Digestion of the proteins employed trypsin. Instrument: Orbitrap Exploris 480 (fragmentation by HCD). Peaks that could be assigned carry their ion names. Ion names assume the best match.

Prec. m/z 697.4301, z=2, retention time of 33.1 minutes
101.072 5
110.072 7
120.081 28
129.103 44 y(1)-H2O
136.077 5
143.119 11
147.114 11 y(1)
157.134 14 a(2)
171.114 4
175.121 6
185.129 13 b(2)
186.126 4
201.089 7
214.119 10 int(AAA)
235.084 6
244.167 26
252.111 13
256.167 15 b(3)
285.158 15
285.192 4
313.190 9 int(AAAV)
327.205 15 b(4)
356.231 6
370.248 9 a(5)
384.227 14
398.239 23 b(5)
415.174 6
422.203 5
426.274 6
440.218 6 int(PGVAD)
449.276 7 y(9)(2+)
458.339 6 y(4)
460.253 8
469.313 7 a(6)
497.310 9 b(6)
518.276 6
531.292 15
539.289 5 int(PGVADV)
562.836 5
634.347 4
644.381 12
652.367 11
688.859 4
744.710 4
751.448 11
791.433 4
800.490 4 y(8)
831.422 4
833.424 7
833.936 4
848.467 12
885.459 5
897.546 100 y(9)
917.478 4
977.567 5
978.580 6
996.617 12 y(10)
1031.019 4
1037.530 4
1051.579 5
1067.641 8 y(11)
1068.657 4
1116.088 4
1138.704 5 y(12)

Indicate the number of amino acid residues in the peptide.
15 amino acid residues.

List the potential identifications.
AIAAAVPGVADVLVK (prob. 0.99)

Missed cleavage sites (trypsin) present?
Missed sites: 0.

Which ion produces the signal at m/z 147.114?
m/z 147.114 is labelled y(1), which refers to the last residue (K), charge 1+.